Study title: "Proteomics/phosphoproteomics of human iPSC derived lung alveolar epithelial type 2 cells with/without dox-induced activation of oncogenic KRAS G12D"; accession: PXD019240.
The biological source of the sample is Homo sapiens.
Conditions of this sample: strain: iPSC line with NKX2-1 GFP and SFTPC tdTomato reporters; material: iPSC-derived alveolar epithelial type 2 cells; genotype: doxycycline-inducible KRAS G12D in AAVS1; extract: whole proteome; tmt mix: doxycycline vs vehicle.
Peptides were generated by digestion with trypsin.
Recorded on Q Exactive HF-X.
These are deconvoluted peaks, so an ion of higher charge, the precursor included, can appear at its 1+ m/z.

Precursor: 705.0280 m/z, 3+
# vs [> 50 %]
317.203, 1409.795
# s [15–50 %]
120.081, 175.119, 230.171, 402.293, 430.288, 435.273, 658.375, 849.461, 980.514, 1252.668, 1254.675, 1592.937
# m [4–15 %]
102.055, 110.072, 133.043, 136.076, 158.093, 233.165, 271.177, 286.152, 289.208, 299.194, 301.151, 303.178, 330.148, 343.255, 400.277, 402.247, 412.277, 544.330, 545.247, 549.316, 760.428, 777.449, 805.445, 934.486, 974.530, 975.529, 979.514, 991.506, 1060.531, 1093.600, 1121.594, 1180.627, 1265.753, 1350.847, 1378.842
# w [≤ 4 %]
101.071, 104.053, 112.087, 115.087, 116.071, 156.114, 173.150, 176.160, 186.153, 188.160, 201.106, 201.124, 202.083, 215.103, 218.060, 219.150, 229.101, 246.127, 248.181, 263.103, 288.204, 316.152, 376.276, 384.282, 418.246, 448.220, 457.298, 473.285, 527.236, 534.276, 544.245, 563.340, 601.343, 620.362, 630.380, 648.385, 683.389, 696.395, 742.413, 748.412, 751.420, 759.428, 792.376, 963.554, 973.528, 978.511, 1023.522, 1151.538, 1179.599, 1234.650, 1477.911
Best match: (tmt)-LGGSNFEGC(cam)ISNVFVQR 0.99
Molecular formula: C89[13C]4H146N25[15N]O28S; Error: -0.2 ppm; Cleavages seen: 15 of 16; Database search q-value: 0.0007; Species: Homo sapiens; Precursor neutral mass: 2112.062 Da; Order taken from the database: S11-N12
Fragment assignments: {"175.119": "y1", "303.178": "y2", "402.247": "y3", "549.316": "y4", "648.385": "y5", "849.461": "y7", "1179.599": "y10", "343.255": "b1", "400.277": "b2", "457.298": "b3", "544.330": "b4", "658.375": "b5", "805.445": "b6", "934.486": "b7", "991.506": "b8", "1151.538": "b9", "158.093": "y1-NH3", "286.152": "y2-NH3", "630.380": "a5", "777.449": "a6", "202.083": "internal-GGS", "301.151": "internal-SNV", "448.220": "internal-SNVF", "101.071": "imm Q", "102.055": "imm E", "112.087": "imm R-NH3", "120.081": "imm F", "133.043": "imm C(cam)", "230.171": "intact tag"}